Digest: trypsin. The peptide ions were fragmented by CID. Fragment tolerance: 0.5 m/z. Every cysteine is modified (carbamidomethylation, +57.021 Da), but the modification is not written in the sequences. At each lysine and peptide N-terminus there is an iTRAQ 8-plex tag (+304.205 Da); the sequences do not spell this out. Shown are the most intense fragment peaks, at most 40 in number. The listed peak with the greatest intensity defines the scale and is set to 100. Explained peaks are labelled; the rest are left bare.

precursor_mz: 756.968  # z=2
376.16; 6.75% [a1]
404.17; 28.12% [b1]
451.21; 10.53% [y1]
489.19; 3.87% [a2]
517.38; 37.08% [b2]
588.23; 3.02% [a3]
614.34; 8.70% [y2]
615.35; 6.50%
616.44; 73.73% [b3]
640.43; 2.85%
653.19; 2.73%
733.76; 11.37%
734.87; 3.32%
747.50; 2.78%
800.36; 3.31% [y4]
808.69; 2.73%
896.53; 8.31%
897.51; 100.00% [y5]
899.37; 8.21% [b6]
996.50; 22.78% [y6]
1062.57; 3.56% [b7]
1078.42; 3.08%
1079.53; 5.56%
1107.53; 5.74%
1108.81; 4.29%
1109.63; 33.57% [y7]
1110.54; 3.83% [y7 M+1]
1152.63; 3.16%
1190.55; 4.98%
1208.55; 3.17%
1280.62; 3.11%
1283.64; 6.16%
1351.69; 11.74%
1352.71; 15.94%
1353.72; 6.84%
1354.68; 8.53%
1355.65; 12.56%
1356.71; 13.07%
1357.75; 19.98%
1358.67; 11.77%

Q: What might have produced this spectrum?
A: VIVPGEYK
Est. probability: 0.99

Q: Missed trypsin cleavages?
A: No site was missed.

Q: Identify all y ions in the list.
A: y1, y2, y4, y5, y6 and y7.

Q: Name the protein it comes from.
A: FACT complex subunit POB3 (POB3, Q04636), residues 369 to 376.